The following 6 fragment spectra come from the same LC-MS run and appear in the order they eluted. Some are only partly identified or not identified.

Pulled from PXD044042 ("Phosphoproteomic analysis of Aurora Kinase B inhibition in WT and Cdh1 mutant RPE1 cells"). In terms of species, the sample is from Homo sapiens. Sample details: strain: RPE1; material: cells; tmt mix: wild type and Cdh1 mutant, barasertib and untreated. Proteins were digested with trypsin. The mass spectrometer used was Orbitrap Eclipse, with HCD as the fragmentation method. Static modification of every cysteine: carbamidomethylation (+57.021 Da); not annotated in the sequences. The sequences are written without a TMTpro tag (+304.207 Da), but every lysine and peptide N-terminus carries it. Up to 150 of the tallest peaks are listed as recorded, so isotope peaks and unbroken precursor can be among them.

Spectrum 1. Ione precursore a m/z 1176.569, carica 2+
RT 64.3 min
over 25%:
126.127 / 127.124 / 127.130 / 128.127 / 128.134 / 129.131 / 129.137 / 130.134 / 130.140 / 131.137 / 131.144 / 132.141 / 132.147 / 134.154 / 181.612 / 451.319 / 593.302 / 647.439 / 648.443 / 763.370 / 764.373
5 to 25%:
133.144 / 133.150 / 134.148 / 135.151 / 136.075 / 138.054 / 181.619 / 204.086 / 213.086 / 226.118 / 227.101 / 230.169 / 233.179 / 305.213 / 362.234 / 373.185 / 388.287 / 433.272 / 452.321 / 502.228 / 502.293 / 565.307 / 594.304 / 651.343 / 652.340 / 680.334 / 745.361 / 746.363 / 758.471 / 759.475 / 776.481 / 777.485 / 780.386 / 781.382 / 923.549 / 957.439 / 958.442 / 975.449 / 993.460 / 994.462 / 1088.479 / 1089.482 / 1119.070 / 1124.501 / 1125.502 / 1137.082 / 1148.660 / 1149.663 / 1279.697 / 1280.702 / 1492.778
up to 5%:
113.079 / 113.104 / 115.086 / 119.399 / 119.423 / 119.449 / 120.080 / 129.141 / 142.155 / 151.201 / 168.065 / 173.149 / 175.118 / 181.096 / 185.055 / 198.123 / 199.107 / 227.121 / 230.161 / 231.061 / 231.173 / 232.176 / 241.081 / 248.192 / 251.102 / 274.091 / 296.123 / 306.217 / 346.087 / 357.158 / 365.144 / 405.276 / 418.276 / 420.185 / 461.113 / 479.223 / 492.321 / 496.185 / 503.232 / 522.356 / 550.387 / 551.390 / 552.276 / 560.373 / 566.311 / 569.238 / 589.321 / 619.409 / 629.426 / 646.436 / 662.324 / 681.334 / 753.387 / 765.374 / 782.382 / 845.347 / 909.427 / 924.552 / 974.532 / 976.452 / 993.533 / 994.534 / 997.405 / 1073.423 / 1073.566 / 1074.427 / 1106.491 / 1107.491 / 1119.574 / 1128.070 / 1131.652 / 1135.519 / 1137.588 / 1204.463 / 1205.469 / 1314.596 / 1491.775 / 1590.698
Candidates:
1. GACST[Phospho]PDMPQFEPVK (prob. 98%)
Calculated mass: 2351.1188 Da
Assignments:
m/z 120.080: imm F
m/z 126.127: reporter ion
m/z 127.124: reporter ion
m/z 127.130: reporter ion
m/z 128.127: reporter ion
m/z 128.134: reporter ion
m/z 129.131: reporter ion
m/z 129.137: reporter ion
m/z 129.141: reporter ion
m/z 130.134: reporter ion
m/z 130.140: reporter ion
m/z 131.137: reporter ion
m/z 131.144: reporter ion
m/z 132.141: reporter ion
m/z 132.147: reporter ion
m/z 133.144: reporter ion
m/z 133.150: reporter ion
m/z 134.148: reporter ion
m/z 134.154: reporter ion
m/z 135.151: reporter ion
m/z 198.123: int(PQ-CO)
m/z 199.107: int(EP-CO)
m/z 213.086: int(PD)
m/z 226.118: int(PQ)
m/z 227.101: int(EP)
m/z 227.121: int(PQ) iso1
m/z 305.213: tag ion
m/z 306.217: tag ion iso1
m/z 357.158: int(MPQ)
m/z 362.234: b1
m/z 373.185: int(PQF)
m/z 405.276: a2
m/z 433.272: b2
m/z 451.319: y1
m/z 452.321: y1 iso1
m/z 502.228: int(PQFE)
m/z 503.232: int(PQFE) iso1
m/z 550.387: y2
m/z 551.390: y2 iso1
m/z 565.307: a3
m/z 566.311: a3 iso1
m/z 569.238: int(PDMPQ)
m/z 593.302: b3
m/z 594.304: b3 iso1
m/z 629.426: y3-H2O
m/z 647.439: y3
m/z 648.443: y3 iso1
m/z 652.340: a4
m/z 662.324: b4-H2O
m/z 680.334: b4
m/z 681.334: b4 iso1
m/z 758.471: y4-H2O
m/z 759.475: y4-H2O iso1
m/z 763.370: b5-H3PO4
m/z 764.373: b5-H3PO4 iso1
m/z 765.374: b5-H3PO4 iso2
m/z 776.481: y4
m/z 777.485: y4 iso1
m/z 923.549: y5
m/z 924.552: y5 iso1
m/z 975.449: b7-H3PO4
m/z 976.452: b7-H3PO4 iso1
m/z 1073.423: b7
m/z 1074.427: b7 iso1
m/z 1106.491: b8-H3PO4
m/z 1107.491: b8-H3PO4 iso1
m/z 1148.660: y7
m/z 1149.663: y7 iso1
m/z 1204.463: b8
m/z 1205.469: b8 iso1
m/z 1279.697: y8
m/z 1280.702: y8 iso1
m/z 1491.775: y10
m/z 1492.778: y10 iso1

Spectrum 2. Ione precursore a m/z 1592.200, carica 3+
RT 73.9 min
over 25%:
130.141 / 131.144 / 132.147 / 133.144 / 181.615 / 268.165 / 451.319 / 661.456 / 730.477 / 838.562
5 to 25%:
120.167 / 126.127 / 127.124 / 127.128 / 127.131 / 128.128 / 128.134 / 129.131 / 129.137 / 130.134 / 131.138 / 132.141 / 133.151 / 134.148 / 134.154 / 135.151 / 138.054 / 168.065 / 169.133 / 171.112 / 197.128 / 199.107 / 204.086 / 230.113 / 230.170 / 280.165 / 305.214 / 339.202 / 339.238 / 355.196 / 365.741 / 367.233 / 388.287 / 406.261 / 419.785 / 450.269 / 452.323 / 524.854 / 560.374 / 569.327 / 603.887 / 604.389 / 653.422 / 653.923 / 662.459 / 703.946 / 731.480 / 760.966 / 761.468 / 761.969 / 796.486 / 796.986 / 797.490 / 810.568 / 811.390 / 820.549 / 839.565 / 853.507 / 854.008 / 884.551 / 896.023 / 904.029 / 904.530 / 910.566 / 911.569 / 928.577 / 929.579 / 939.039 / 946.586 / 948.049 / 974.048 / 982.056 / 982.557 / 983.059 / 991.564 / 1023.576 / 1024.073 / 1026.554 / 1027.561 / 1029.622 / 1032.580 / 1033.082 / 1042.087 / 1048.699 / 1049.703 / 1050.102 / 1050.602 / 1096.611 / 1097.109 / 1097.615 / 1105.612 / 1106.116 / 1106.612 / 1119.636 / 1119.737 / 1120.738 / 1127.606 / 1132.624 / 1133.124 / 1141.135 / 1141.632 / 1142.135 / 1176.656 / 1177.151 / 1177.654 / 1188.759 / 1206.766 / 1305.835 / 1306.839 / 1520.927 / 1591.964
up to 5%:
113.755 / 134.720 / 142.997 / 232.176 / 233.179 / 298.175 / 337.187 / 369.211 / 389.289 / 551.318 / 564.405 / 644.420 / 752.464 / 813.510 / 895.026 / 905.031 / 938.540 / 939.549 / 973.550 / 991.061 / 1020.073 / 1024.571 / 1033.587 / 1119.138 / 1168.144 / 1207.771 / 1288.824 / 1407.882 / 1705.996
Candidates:
1. TKPLASVTNANTSSTQAAPVAVTTPTVSSGQATPTS[Phospho]PIK (prob. 99%)
Calculated mass: 4773.5623 Da
Assignments:
m/z 126.127: reporter ion
m/z 127.124: reporter ion
m/z 127.128: reporter ion
m/z 127.131: reporter ion
m/z 128.128: reporter ion
m/z 128.134: reporter ion
m/z 129.131: reporter ion
m/z 129.137: reporter ion
m/z 130.134: reporter ion
m/z 130.141: reporter ion
m/z 131.138: reporter ion
m/z 131.144: reporter ion
m/z 132.141: reporter ion
m/z 132.147: reporter ion
m/z 133.144: reporter ion
m/z 133.151: reporter ion
m/z 134.148: reporter ion
m/z 134.154: reporter ion
m/z 135.151: reporter ion
m/z 169.133: int(PV-CO)
m/z 171.112: int(VA)
m/z 197.128: int(PV)
m/z 199.107: int(TP)
m/z 230.113: int(TQ)
m/z 268.165: int(APV)
m/z 280.165: int(PTV-H2O)
m/z 298.175: int(PTV)
m/z 305.214: tag ion
m/z 339.202: int(AAPV)
m/z 365.741: y4-H3PO4 2+
m/z 367.233: int(PVAV)
m/z 369.211: int(PLAS)
m/z 406.261: b1
m/z 419.785: b2 2+
m/z 451.319: y1
m/z 452.323: y1 iso1
m/z 524.854: b4 2+
m/z 560.374: b5 2+
m/z 564.405: y2
m/z 569.327: int(PLASVT)
m/z 603.887: b6 2+
m/z 604.389: b6 2+ iso1
m/z 653.422: b7 2+
m/z 653.923: b7 2+ iso1
m/z 661.456: y3
m/z 662.459: y3 iso1
m/z 703.946: b8 2+
m/z 730.477: y4-H3PO4
m/z 731.480: y4-H3PO4 iso1
m/z 760.966: b9 2+
m/z 761.468: b9 2+ iso1
m/z 761.969: b9 2+ iso2
m/z 796.486: b10 2+
m/z 796.986: b10 2+ iso1
m/z 797.490: b10 2+ iso2
m/z 810.568: a2
m/z 820.549: b2-H2O
m/z 838.562: b2
m/z 839.565: b2 iso1
m/z 853.507: b11 2+
m/z 854.008: b11 2+ iso1
m/z 895.026: b12-H2O 2+
m/z 904.029: b12 2+
m/z 904.530: b12 2+ iso1
m/z 905.031: b12 2+ iso2
m/z 928.577: y6-H3PO4
m/z 929.579: y6-H3PO4 iso1
m/z 938.540: b13-H2O 2+
m/z 939.039: b13-NH3 2+
m/z 939.549: b13-NH3 2+ iso1
m/z 982.056: b14-H2O 2+
m/z 982.557: b14-H2O 2+ iso1
m/z 983.059: b14-H2O 2+ iso2
m/z 991.061: b14 2+
m/z 991.564: b14 2+ iso1
m/z 1026.554: y6
m/z 1027.561: y6 iso1
m/z 1029.622: y7-H3PO4
m/z 1032.580: b15-H2O 2+
m/z 1033.082: b15-NH3 2+
m/z 1033.587: b15-NH3 2+ iso1
m/z 1048.699: b4
m/z 1049.703: b4 iso1
m/z 1096.611: b16-H2O 2+
m/z 1097.109: b16-H2O 2+ iso1
m/z 1097.615: b16-H2O 2+ iso2
m/z 1105.612: b16 2+
m/z 1106.116: b16 2+ iso1
m/z 1106.612: b16 2+ iso2
m/z 1119.737: b5
m/z 1120.738: b5 iso1
m/z 1127.606: y7
m/z 1132.624: b17-NH3 2+
m/z 1133.124: b17-NH3 2+ iso1
m/z 1141.135: b17 2+
m/z 1141.632: b17 2+ iso1
m/z 1142.135: b17 2+ iso2
m/z 1168.144: b18-NH3 2+
m/z 1176.656: b18 2+
m/z 1177.151: b18 2+ iso1
m/z 1177.654: b18 2+ iso2
m/z 1188.759: b6-H2O
m/z 1206.766: b6
m/z 1207.771: b6 iso1
m/z 1305.835: b7
m/z 1306.839: b7 iso1
m/z 1520.927: b9
m/z 1705.996: b11

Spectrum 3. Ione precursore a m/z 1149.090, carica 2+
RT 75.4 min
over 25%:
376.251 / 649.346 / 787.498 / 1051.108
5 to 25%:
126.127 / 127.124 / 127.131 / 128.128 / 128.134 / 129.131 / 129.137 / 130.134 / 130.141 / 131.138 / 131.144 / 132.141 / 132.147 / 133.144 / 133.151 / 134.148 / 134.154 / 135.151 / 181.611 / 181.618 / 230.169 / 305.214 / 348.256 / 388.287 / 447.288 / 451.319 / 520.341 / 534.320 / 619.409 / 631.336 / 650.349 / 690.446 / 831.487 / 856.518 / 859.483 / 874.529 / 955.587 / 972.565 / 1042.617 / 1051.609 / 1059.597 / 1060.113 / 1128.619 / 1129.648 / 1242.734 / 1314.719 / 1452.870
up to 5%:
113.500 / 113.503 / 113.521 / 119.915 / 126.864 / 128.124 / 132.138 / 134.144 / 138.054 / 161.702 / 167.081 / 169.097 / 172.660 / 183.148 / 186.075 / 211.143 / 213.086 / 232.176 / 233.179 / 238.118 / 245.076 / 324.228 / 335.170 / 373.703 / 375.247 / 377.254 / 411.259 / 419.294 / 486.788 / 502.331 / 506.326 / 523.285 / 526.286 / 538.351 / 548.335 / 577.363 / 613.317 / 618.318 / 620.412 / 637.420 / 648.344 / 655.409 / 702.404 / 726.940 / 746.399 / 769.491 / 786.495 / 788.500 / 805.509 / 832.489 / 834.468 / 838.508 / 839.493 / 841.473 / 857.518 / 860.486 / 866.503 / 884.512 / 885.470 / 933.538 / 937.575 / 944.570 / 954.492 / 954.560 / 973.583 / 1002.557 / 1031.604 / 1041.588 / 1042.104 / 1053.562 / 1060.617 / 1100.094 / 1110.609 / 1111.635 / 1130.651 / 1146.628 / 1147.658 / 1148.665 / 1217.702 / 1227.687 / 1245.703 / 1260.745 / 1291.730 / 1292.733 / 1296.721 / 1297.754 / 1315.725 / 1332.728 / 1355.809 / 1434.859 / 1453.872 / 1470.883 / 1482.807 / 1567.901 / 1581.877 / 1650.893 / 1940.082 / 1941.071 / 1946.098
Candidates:
1. AASDPLLSSVS[Phospho]PAVS[Phospho]K (prob. 80%)
2. AASDPLLSS[Phospho]VSPAVS[Phospho]K (prob. 15%)
Positional isomers that this scan does not fully resolve.
Assignments (first sequence):
m/z 126.127: reporter ion
m/z 127.124: reporter ion
m/z 127.131: reporter ion
m/z 128.124: reporter ion
m/z 128.128: reporter ion
m/z 128.134: reporter ion
m/z 129.131: reporter ion
m/z 129.137: reporter ion
m/z 130.134: reporter ion
m/z 130.141: reporter ion
m/z 131.138: reporter ion
m/z 131.144: reporter ion
m/z 132.138: reporter ion
m/z 132.141: reporter ion
m/z 132.147: reporter ion
m/z 133.144: reporter ion
m/z 133.151: reporter ion
m/z 134.144: reporter ion
m/z 134.148: reporter ion
m/z 134.154: reporter ion
m/z 135.151: reporter ion
m/z 169.097: int(PA)
m/z 183.148: int(PL-CO)
m/z 211.143: int(PL)
m/z 213.086: int(DP)
m/z 305.214: tag ion
m/z 324.228: int(PLL)
m/z 348.256: a1
m/z 376.251: b1
m/z 377.254: b1 iso1
m/z 411.259: int(PLLS)
m/z 419.294: a2
m/z 447.288: b2
m/z 451.319: y1
m/z 506.326: a3
m/z 520.341: y2-H3PO4
m/z 534.320: b3
m/z 618.318: y2
m/z 619.409: y3-H3PO4
m/z 620.412: y3-H3PO4 iso1
m/z 631.336: b4-H2O
m/z 649.346: b4
m/z 650.349: b4 iso1
m/z 690.446: y4-H3PO4
m/z 746.399: b5
m/z 787.498: y5-H3PO4
m/z 788.500: y5-H3PO4 iso1
m/z 831.487: a6
m/z 832.489: a6 iso1
m/z 841.473: b6-H2O
m/z 859.483: b6
m/z 860.486: b6 iso1
m/z 885.470: y5
m/z 944.570: a7
m/z 954.492: y6-H3PO4
m/z 954.560: b7-H2O
m/z 972.565: b7
m/z 1031.604: a8
m/z 1041.588: b8-H2O
m/z 1053.562: y7-H3PO4
m/z 1059.597: b8
m/z 1100.094: prec-H3PO4 2+
m/z 1128.619: b9-H2O
m/z 1146.628: b9
m/z 1217.702: a10
m/z 1227.687: b10-H2O
m/z 1245.703: b10
m/z 1314.719: b11-H3PO4
m/z 1315.725: b11-H3PO4 iso1
m/z 1482.807: b13-H3PO4
m/z 1581.877: b14-H3PO4

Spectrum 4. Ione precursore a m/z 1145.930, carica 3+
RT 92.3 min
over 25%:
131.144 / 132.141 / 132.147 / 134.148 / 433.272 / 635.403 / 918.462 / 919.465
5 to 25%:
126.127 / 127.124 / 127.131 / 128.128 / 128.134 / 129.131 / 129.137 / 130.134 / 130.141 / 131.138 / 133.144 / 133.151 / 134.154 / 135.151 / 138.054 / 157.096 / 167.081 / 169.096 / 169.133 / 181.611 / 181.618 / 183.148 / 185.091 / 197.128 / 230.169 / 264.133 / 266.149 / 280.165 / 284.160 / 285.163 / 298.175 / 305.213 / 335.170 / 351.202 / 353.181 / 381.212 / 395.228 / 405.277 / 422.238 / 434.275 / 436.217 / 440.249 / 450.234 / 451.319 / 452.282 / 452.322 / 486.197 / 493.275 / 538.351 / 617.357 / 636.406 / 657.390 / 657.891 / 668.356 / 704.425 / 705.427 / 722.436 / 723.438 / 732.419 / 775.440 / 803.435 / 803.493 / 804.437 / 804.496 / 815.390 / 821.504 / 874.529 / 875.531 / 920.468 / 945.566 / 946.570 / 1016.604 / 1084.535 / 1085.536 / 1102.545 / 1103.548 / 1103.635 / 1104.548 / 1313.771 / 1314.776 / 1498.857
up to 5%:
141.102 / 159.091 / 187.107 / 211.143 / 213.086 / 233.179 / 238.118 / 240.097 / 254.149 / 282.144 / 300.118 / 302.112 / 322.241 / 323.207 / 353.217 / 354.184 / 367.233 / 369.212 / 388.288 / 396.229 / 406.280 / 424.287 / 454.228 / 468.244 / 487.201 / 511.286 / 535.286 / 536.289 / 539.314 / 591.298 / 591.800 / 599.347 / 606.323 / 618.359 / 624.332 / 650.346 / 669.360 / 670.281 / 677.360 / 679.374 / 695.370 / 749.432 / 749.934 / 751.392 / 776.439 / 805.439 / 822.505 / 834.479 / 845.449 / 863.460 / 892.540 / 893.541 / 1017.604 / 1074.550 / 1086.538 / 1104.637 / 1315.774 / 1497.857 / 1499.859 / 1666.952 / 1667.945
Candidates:
1. QPSWDPSPVSSTVPAPSPLSAAAVS[Phospho]PSK (prob. 95%)
2. QPSWDPSPVSSTVPAPSPLS[Phospho]AAAVSPSK (prob. 5%)
Positional isomers that this scan does not fully resolve.
Calculated mass: 3434.7620 Da
Assignments (first sequence):
m/z 126.127: reporter ion
m/z 127.124: reporter ion
m/z 127.131: reporter ion
m/z 128.128: reporter ion
m/z 128.134: reporter ion
m/z 129.131: reporter ion
m/z 129.137: reporter ion
m/z 130.134: reporter ion
m/z 130.141: reporter ion
m/z 131.138: reporter ion
m/z 131.144: reporter ion
m/z 132.141: reporter ion
m/z 132.147: reporter ion
m/z 133.144: reporter ion
m/z 133.151: reporter ion
m/z 134.148: reporter ion
m/z 134.154: reporter ion
m/z 135.151: reporter ion
m/z 141.102: int(PA-CO)
m/z 157.096: int(PS-CO)
m/z 159.091: imm W
m/z 167.081: int(PS-H2O)
m/z 169.096: int(PA)
m/z 169.133: int(PV-CO)
m/z 183.148: int(PL-CO)
m/z 185.091: int(PS)
m/z 187.107: int(VS)
m/z 197.128: int(PV)
m/z 211.143: int(PL)
m/z 213.086: int(DP)
m/z 264.133: int(PSP-H2O)
m/z 266.149: int(PAP)
m/z 280.165: int(TVP-H2O)
m/z 282.144: int(PSP)
m/z 284.160: int(SPV)
m/z 285.163: int(SPV) iso1
m/z 298.175: int(TVP)
m/z 300.118: int(DPS)
m/z 302.112: int(WD)
m/z 305.213: tag ion
m/z 353.181: int(PAPS)
m/z 354.184: int(PAPS) iso1
m/z 369.212: int(TVPA)
m/z 381.212: int(PSPV)
m/z 395.228: int(PSPL)
m/z 396.229: int(PSPL) iso1
m/z 405.277: a1
m/z 406.280: a1 iso1
m/z 433.272: b1
m/z 434.275: b1 iso1
m/z 440.249: int(PLSAA)
m/z 450.234: int(PAPSP)
m/z 451.319: y1
m/z 452.322: y1 iso1
m/z 468.244: int(PSPVS)
m/z 486.197: int(PSWD)
m/z 487.201: int(PSWD) iso1
m/z 511.286: int(PLSAAA)
m/z 538.351: y2
m/z 599.347: b3-H2O
m/z 617.357: b3
m/z 618.359: b3 iso1
m/z 635.403: y3
m/z 636.406: y3 iso1
m/z 657.390: y11-H3PO4 2+
m/z 657.891: y11-H3PO4 2+ iso1
m/z 670.281: int(PSWDPS)
m/z 704.425: y4-H3PO4
m/z 705.427: y4-H3PO4 iso1
m/z 749.432: y13-H3PO4 2+
m/z 749.934: y13-H3PO4 2+ iso1
m/z 775.440: a4
m/z 776.439: a4 iso1
m/z 803.435: b4
m/z 803.493: y5-H3PO4
m/z 804.437: b4 iso1
m/z 804.496: y5-H3PO4 iso1
m/z 805.439: b4 iso2
m/z 874.529: y6-H3PO4
m/z 875.531: y6-H3PO4 iso1
m/z 918.462: b5
m/z 919.465: b5 iso1
m/z 920.468: b5 iso2
m/z 945.566: y7-H3PO4
m/z 946.570: y7-H3PO4 iso1
m/z 1016.604: y8-H3PO4
m/z 1017.604: y8-H3PO4 iso1
m/z 1074.550: a7
m/z 1084.535: b7-H2O
m/z 1085.536: b7-H2O iso1
m/z 1086.538: b7-H2O iso2
m/z 1102.545: b7
m/z 1103.548: b7 iso1
m/z 1103.635: y9-H3PO4
m/z 1104.548: b7 iso2
m/z 1104.637: y9-H3PO4 iso1
m/z 1313.771: y11-H3PO4
m/z 1314.776: y11-H3PO4 iso1
m/z 1315.774: y11-H3PO4 iso2
m/z 1497.857: y13-H3PO4
m/z 1498.857: y13-H3PO4 iso1
m/z 1499.859: y13-H3PO4 iso2

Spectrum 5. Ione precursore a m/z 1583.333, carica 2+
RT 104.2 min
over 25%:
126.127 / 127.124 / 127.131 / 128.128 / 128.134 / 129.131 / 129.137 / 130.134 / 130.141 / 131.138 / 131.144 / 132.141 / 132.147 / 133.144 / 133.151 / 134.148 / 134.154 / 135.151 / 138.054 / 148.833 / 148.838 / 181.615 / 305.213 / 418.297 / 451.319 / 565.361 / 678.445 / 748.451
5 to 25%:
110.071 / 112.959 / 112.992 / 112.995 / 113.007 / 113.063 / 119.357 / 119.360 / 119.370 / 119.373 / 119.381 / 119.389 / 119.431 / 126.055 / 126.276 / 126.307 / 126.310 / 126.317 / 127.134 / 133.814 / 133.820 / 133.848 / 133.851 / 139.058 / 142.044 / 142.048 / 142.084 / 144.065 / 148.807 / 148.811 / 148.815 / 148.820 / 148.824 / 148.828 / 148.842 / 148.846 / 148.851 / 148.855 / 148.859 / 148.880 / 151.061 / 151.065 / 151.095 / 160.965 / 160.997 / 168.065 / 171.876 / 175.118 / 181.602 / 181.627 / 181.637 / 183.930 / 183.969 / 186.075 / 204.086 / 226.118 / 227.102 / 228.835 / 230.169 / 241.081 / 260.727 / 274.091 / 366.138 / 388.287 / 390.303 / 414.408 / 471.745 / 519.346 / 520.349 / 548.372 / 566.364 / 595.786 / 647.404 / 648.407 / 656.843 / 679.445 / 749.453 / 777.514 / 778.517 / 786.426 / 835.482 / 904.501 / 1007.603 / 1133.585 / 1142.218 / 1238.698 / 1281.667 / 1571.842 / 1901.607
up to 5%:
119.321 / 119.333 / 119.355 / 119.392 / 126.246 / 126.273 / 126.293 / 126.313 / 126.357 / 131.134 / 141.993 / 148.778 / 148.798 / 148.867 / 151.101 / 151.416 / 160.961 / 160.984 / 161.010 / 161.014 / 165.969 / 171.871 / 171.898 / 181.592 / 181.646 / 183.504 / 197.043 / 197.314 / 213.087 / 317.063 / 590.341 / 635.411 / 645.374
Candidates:
1. LTQTSS[Phospho]TEQLNVLETETEVLNK (prob. 60%)
2. LTQTSST[Phospho]EQLNVLETETEVLNK (prob. 20%)
3. LTQTSSTEQLNVLET[Phospho]ETEVLNK (prob. 15%)
Positional isomers that this scan does not fully resolve.
Assignments (first sequence):
m/z 126.127: reporter ion
m/z 127.124: reporter ion
m/z 127.131: reporter ion
m/z 127.134: reporter ion
m/z 128.128: reporter ion
m/z 128.134: reporter ion
m/z 129.131: reporter ion
m/z 129.137: reporter ion
m/z 130.134: reporter ion
m/z 130.141: reporter ion
m/z 131.134: reporter ion
m/z 131.138: reporter ion
m/z 131.144: reporter ion
m/z 132.141: reporter ion
m/z 132.147: reporter ion
m/z 133.144: reporter ion
m/z 133.151: reporter ion
m/z 134.148: reporter ion
m/z 134.154: reporter ion
m/z 135.151: reporter ion
m/z 305.213: tag ion
m/z 390.303: a1
m/z 418.297: b1
m/z 451.319: y1
m/z 519.346: b2
m/z 520.349: b2 iso1
m/z 565.361: y2
m/z 566.364: y2 iso1
m/z 647.404: b3
m/z 648.407: b3 iso1
m/z 678.445: y3
m/z 679.445: y3 iso1
m/z 748.451: b4
m/z 749.453: b4 iso1
m/z 777.514: y4
m/z 778.517: y4 iso1
m/z 835.482: b5
m/z 904.501: b6-H3PO4
m/z 1007.603: y6

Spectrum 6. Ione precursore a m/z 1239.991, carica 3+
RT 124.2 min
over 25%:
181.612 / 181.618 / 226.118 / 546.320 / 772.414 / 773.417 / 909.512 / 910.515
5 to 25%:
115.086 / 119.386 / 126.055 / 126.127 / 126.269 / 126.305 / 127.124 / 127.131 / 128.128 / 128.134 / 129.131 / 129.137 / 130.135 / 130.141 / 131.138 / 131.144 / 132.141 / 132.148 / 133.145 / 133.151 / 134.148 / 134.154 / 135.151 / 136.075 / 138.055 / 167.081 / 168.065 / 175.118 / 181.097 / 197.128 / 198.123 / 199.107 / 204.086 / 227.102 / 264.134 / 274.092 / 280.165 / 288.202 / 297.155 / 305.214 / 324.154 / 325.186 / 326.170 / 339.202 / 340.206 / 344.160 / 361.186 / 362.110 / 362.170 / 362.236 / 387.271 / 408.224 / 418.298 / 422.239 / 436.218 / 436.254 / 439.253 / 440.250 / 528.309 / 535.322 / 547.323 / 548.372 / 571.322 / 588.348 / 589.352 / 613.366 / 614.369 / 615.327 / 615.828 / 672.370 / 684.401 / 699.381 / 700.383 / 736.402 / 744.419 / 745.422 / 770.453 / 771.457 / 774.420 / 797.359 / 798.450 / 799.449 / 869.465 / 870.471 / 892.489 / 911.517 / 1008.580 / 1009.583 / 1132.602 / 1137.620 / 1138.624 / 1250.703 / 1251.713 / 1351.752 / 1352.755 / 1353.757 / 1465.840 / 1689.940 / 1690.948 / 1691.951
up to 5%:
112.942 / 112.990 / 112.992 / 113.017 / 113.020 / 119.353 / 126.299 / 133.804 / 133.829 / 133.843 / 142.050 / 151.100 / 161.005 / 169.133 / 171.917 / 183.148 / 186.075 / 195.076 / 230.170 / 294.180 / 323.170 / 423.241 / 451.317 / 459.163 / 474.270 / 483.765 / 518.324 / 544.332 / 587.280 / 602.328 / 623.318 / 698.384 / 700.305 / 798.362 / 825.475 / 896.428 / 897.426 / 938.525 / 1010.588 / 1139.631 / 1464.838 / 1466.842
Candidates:
1. GPSPEPPPS[Phospho]PLQVPTYPQLTLEVPQAPEVLR (prob. 95%)
Calculated mass: 3716.9391 Da
Assignments:
m/z 126.127: reporter ion
m/z 127.124: reporter ion
m/z 127.131: reporter ion
m/z 128.128: reporter ion
m/z 128.134: reporter ion
m/z 129.131: reporter ion
m/z 129.137: reporter ion
m/z 130.135: reporter ion
m/z 130.141: reporter ion
m/z 131.138: reporter ion
m/z 131.144: reporter ion
m/z 132.141: reporter ion
m/z 132.148: reporter ion
m/z 133.145: reporter ion
m/z 133.151: reporter ion
m/z 134.148: reporter ion
m/z 134.154: reporter ion
m/z 135.151: reporter ion
m/z 136.075: imm Y
m/z 175.118: y1
m/z 288.202: y2
m/z 297.155: int(PQA)
m/z 305.214: tag ion
m/z 324.154: int(PEP)
m/z 325.186: int(QVP)
m/z 326.170: int(EVP)
m/z 339.202: int(PLQ)
m/z 340.206: int(PLQ) iso1
m/z 344.160: int(PTY-H2O)
m/z 362.110: int(PPS[Phospho])
m/z 362.170: int(PTY)
m/z 362.236: b1
m/z 387.271: y3
m/z 439.253: int(LEVP)
m/z 440.250: int(PQLT)
m/z 459.163: int(PPPS[Phospho])
m/z 518.324: a3
m/z 528.309: b3-H2O
m/z 535.322: int(PLQVP)
m/z 546.320: b3
m/z 547.323: b3 iso1
m/z 587.280: int(PTYPQ)
m/z 613.366: y5
m/z 614.369: y5 iso1
m/z 684.401: y6
m/z 700.305: int(PPS[Phospho]PLQ)
m/z 744.419: a5
m/z 745.422: a5 iso1
m/z 772.414: b5
m/z 773.417: b5 iso1
m/z 774.420: b5 iso2
m/z 869.465: b6
m/z 870.471: b6 iso1
m/z 892.489: y8-NH3
m/z 909.512: y8
m/z 910.515: y8 iso1
m/z 911.517: y8 iso2
m/z 1008.580: y9
m/z 1009.583: y9 iso1
m/z 1010.588: y9 iso2
m/z 1132.602: b9-H3PO4
m/z 1137.620: y10
m/z 1138.624: y10 iso1
m/z 1139.631: y10 iso2
m/z 1250.703: y11
m/z 1251.713: y11 iso1
m/z 1351.752: y12
m/z 1352.755: y12 iso1
m/z 1353.757: y12 iso2
m/z 1464.838: y13
m/z 1465.840: y13 iso1
m/z 1466.842: y13 iso2
m/z 1689.940: y15